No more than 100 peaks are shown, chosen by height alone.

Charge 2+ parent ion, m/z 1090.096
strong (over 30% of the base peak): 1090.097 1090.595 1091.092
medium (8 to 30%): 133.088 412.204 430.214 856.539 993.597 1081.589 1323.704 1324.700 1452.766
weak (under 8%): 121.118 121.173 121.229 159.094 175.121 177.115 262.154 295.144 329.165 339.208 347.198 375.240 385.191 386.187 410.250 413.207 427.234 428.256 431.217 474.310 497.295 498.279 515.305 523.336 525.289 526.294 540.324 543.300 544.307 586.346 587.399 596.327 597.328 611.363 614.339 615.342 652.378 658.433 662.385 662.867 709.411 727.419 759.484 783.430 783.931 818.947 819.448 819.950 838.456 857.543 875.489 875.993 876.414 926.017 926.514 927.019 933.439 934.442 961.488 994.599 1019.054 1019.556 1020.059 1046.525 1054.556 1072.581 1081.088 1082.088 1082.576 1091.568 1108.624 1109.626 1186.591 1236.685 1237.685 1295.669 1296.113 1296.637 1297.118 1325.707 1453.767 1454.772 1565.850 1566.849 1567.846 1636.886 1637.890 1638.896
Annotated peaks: 175.121 y1 | 262.154 y2 | 375.240 y3 | 474.310 y4 | 587.399 y5 | 658.433 y6 | 759.484 y7 | 856.539 y8 | 993.597 y9 | 1108.624 y10 | 1236.685 y11 | 1452.766 y13 | 1565.850 y14 | 783.430 y14^2+ | 1636.886 y15 | 818.947 y15^2+ | 875.489 y16^2+ | 926.017 y17^2+ | 1019.054 y18^2+ | 329.165 b3 | 430.214 b4 | 543.300 b5 | 614.339 b6 | 727.419 b7 | 1186.591 b11 | 412.204 b4-H2O | 525.289 b5-H2O | 596.327 b6-H2O | 709.411 b7-H2O | 838.456 b8-H2O | 515.305 a5 | 586.346 a6 | 1081.088 p-H2O^2+ | 1081.589 p-NH3^2+ | 1090.097 p^2+ | 159.094 Imm-W | 413.207 b4-H2O M+1 | 431.217 b4 M+1 | 526.294 b5-H2O M+1 | 544.307 b5 M+1 | 597.328 b6-H2O M+1 | 615.342 b6 M+1 | 783.931 y14^2+ M+1 | 819.448 y15^2+ M+1 | 819.950 y15^2+ M+2 | 857.543 y8 M+1 | 875.993 y16^2+ M+1 | 926.514 y17^2+ M+1 | 927.019 y17^2+ M+2 | 994.599 y9 M+1 | 1019.556 y18^2+ M+1 | 1020.059 y18^2+ M+2 | 1082.088 p-NH3^2+ M+1 | 1090.595 p^2+ M+1 | 1091.092 p^2+ M+2 | 1109.626 y10 M+1 | 1237.685 y11 M+1 | 1453.767 y13 M+1 | 1454.772 y13 M+2 | 1566.849 y14 M+1 | 1567.846 y14 M+2 | 1637.890 y15 M+1 | 1638.896 y15 M+2
Possible sequences:
  AAWTIALESQDHPTALVLSR - near certain
Modifications: none; Species: Brochothrix thermosphacta; Precursor neutral mass: 2178.177 Da

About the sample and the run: Conditions of this sample: material: bacterial cells; medium: meat simulation medium; time: exponential growth phase. Proteolytic enzyme: trypsin. The spectra come from Q Exactive HF-X, and fragmentation was by HCD.